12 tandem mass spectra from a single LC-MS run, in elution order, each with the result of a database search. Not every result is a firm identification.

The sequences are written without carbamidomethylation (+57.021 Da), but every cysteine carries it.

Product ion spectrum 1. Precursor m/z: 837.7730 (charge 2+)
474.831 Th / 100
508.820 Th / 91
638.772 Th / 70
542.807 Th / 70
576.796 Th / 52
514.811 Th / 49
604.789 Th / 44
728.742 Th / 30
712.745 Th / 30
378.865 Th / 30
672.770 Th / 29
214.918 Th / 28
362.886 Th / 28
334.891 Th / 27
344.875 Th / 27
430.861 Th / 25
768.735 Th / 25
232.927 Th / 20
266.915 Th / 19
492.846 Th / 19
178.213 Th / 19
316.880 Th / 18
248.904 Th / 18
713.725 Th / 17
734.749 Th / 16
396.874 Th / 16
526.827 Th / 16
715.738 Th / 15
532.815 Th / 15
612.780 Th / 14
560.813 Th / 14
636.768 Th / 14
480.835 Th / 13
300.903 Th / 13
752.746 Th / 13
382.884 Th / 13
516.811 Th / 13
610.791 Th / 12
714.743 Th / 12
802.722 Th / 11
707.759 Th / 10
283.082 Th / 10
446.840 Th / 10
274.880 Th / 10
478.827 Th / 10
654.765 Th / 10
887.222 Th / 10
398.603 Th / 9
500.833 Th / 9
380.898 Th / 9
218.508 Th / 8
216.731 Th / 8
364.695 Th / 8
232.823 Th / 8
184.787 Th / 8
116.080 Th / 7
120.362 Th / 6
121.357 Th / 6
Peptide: none found

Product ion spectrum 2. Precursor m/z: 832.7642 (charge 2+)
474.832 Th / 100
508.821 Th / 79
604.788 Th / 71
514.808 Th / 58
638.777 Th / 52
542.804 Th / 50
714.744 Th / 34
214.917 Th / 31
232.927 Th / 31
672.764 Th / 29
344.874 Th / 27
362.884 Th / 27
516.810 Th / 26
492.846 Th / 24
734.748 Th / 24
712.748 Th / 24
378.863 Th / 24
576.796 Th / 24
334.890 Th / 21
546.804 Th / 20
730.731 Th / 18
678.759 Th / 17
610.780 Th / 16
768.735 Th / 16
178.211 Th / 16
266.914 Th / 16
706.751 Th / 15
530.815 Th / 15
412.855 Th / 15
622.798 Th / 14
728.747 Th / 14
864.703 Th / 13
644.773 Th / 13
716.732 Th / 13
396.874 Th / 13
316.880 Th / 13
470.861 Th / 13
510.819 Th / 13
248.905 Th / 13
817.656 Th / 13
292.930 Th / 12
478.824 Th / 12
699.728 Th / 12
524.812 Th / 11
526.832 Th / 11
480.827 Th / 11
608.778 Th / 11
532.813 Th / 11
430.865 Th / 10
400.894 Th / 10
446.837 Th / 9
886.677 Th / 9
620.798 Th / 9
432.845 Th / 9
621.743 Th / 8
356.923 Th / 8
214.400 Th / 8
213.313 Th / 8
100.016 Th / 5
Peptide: not identified

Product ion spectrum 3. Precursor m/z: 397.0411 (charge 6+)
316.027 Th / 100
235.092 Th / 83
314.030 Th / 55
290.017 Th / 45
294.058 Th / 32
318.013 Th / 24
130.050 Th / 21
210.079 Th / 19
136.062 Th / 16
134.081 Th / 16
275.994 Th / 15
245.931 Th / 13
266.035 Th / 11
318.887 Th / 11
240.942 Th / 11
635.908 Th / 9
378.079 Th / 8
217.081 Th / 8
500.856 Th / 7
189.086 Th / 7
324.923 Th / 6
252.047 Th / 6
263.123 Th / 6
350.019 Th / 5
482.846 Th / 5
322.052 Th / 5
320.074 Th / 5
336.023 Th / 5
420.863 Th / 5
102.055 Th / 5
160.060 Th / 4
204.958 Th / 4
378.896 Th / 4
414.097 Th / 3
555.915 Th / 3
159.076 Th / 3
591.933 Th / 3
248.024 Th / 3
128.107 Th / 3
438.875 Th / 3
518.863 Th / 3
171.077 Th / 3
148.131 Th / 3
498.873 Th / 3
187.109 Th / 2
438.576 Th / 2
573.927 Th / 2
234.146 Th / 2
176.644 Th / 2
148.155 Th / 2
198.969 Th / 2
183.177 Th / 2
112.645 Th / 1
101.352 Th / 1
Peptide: unidentified

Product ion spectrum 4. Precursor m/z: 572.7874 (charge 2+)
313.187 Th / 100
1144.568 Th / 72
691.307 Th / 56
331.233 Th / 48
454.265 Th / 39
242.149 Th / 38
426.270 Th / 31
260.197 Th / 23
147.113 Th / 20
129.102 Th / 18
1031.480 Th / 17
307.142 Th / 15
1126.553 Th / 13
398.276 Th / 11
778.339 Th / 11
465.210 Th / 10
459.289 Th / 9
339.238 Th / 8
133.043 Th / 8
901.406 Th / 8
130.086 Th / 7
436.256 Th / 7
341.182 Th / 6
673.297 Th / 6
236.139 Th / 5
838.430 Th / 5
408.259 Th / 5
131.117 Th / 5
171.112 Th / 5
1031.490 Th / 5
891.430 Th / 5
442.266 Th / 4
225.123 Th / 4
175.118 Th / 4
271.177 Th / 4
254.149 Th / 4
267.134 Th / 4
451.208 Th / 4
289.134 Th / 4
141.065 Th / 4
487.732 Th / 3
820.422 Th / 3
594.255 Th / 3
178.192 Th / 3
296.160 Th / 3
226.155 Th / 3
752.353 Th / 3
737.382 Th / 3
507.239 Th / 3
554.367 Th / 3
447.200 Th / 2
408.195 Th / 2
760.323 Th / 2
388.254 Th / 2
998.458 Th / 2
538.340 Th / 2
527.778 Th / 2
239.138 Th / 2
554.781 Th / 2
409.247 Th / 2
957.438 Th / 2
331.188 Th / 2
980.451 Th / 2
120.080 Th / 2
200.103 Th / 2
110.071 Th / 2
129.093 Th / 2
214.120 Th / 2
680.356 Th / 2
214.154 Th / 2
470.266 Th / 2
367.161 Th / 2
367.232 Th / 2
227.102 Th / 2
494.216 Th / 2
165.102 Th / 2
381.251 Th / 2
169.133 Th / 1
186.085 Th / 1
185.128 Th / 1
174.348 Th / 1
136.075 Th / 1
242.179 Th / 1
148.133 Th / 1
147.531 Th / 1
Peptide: unknown

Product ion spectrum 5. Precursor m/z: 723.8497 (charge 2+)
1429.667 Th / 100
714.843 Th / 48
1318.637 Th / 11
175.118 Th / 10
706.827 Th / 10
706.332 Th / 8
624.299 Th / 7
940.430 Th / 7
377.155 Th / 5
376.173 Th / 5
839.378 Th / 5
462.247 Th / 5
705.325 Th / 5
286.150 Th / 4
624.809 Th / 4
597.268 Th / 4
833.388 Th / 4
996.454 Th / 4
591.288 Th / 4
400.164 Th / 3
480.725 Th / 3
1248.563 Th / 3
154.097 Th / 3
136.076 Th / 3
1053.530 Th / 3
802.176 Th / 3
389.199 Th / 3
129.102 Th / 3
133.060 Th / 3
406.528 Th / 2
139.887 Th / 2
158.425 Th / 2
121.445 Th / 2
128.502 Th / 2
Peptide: no confident match

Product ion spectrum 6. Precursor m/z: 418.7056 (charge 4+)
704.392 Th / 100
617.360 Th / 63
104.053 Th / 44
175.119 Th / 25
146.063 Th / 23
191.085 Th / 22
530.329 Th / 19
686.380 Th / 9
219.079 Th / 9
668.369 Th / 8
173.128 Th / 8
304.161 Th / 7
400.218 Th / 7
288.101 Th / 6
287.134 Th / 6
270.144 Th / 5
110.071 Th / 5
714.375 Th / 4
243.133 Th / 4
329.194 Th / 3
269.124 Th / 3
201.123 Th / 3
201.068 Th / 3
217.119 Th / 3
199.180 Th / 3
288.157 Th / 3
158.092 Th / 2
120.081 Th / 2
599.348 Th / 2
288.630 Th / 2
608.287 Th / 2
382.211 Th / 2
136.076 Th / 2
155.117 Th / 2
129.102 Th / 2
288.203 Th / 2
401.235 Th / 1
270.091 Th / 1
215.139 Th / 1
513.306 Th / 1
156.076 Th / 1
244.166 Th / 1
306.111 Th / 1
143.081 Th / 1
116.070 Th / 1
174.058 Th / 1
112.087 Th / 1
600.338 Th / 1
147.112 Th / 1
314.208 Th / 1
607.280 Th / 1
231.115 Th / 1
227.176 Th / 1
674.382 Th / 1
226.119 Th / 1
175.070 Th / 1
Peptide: unassigned

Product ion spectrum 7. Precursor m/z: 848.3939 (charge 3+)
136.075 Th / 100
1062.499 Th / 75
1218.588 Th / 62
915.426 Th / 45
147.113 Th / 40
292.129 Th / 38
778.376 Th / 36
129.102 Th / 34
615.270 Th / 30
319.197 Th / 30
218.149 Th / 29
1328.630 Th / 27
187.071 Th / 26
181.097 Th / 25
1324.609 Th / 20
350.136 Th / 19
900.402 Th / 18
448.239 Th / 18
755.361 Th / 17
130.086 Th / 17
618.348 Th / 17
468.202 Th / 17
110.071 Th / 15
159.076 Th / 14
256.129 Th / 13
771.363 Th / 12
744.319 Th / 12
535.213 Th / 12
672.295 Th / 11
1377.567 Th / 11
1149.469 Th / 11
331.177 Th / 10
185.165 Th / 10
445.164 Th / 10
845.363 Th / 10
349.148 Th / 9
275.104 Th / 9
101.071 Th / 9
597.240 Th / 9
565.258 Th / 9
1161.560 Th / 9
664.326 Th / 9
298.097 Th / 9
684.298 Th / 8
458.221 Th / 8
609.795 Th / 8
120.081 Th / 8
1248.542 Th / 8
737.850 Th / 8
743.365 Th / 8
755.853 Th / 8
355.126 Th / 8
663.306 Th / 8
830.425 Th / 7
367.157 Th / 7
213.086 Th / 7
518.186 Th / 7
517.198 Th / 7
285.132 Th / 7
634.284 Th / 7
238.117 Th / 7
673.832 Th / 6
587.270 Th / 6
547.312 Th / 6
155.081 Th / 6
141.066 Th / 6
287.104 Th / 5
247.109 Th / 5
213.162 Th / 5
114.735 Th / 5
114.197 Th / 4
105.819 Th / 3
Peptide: unidentified

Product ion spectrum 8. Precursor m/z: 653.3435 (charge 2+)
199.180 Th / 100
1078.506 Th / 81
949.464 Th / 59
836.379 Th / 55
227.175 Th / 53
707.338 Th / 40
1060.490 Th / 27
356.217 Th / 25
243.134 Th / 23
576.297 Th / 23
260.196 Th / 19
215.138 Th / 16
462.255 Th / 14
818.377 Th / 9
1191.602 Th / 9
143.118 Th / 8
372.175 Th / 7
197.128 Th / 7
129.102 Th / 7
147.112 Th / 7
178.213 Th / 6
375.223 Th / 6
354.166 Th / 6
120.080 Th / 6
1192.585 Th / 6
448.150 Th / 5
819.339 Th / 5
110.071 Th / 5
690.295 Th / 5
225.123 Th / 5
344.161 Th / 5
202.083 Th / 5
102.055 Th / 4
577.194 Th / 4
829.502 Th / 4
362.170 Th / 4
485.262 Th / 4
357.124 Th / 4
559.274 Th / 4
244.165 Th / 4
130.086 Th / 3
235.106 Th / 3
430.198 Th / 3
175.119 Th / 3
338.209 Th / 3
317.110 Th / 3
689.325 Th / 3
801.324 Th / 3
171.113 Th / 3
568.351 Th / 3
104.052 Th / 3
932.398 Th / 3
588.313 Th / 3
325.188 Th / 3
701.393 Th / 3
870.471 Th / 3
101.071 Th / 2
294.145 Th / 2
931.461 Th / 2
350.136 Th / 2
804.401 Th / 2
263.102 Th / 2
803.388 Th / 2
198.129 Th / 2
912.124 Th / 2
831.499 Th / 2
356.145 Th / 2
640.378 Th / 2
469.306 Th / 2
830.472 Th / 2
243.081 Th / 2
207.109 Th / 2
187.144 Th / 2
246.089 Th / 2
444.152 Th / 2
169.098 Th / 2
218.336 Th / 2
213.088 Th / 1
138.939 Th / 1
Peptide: unassigned

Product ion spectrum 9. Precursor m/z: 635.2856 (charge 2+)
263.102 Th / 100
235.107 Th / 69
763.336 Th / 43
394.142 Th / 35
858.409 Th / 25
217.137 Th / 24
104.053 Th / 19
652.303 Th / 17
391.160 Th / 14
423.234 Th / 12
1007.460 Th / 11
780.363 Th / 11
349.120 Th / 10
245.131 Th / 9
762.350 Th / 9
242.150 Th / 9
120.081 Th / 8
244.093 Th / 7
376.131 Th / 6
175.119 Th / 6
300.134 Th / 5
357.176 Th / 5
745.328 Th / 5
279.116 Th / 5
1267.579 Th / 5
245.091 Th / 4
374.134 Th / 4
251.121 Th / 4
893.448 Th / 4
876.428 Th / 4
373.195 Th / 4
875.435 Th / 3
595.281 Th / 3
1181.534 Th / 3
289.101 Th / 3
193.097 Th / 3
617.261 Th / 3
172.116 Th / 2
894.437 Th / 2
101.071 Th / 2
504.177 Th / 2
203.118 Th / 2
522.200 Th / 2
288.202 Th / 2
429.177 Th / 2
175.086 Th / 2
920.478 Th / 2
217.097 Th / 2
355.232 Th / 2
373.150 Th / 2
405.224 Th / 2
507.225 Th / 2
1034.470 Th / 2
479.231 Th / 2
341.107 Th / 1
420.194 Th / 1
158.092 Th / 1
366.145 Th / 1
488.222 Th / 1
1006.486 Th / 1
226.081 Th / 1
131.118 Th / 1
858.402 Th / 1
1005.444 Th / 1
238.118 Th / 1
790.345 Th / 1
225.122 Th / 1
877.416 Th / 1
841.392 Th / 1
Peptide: unassigned

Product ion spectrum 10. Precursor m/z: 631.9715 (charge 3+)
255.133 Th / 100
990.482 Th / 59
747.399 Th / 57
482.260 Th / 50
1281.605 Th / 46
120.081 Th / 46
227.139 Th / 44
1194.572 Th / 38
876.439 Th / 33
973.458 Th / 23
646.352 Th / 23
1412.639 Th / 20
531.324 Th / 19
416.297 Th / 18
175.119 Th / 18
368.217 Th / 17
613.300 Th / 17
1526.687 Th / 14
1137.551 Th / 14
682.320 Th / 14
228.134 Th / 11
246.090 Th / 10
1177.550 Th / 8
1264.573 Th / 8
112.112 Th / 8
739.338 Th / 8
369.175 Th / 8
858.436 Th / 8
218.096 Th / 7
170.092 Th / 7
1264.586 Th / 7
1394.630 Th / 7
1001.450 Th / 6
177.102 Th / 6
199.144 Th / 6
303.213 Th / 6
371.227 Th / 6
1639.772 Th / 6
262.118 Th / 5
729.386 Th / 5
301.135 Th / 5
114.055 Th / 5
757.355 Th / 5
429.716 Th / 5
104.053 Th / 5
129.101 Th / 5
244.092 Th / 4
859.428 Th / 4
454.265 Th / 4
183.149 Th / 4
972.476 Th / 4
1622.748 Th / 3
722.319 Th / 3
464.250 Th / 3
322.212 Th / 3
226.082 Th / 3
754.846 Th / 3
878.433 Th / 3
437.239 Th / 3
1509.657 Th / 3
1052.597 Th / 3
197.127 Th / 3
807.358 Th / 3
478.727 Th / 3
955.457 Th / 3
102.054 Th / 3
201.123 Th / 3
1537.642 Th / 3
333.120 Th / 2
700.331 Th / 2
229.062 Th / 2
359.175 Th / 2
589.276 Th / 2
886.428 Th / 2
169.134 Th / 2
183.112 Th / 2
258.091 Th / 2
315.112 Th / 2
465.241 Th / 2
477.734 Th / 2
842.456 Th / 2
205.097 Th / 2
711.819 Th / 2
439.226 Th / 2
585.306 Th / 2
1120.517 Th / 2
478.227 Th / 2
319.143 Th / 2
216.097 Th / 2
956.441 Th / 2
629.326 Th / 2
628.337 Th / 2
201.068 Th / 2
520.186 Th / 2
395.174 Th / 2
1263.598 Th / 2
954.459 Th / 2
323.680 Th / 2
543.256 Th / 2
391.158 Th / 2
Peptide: none found

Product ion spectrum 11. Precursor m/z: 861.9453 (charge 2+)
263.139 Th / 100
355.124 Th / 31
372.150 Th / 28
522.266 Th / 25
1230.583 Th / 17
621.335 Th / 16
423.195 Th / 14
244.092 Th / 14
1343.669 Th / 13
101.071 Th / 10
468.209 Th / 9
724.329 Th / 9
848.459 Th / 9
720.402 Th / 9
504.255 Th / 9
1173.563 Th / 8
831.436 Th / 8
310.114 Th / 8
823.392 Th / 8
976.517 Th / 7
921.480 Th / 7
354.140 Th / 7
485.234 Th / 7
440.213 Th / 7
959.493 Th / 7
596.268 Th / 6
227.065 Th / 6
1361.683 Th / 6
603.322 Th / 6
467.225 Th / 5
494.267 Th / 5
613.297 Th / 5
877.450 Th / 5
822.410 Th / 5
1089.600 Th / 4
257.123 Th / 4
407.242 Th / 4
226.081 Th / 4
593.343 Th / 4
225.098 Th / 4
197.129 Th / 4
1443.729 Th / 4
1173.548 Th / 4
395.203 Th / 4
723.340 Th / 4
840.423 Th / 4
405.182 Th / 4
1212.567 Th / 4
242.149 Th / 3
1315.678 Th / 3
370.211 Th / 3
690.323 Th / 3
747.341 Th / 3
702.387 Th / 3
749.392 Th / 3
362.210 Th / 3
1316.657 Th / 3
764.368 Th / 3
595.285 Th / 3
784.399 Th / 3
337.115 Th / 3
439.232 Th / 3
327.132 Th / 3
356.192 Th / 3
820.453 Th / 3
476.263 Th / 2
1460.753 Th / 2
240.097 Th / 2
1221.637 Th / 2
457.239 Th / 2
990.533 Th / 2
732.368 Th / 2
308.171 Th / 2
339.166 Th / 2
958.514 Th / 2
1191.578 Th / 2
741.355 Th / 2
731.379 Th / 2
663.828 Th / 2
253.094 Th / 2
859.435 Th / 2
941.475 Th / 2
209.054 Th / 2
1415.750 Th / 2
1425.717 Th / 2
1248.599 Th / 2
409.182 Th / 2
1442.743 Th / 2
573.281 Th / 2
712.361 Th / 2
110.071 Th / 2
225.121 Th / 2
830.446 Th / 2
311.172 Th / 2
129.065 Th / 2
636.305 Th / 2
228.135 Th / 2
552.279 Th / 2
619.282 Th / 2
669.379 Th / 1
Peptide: unknown

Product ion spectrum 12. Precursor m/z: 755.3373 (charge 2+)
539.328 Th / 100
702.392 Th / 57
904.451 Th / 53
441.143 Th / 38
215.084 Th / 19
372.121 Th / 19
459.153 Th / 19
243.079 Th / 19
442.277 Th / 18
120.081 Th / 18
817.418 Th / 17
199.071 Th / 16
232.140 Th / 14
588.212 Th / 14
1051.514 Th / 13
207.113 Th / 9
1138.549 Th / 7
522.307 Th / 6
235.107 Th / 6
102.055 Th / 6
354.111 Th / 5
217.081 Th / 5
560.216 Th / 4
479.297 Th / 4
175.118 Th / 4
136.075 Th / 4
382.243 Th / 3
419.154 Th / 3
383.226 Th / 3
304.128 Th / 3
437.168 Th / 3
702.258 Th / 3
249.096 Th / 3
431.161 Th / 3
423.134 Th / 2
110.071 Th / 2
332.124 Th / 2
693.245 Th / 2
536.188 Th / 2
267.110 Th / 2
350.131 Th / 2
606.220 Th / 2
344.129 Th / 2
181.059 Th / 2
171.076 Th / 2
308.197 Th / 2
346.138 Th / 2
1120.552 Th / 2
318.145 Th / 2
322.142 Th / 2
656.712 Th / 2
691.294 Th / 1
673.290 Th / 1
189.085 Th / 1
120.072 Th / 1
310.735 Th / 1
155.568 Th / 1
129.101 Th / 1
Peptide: not identified

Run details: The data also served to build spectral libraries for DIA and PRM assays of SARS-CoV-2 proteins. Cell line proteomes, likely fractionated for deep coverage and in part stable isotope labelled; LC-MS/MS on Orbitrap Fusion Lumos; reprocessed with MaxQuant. Protease for the digest: trypsin. Measurements were performed with Orbitrap Fusion Lumos as the instrument.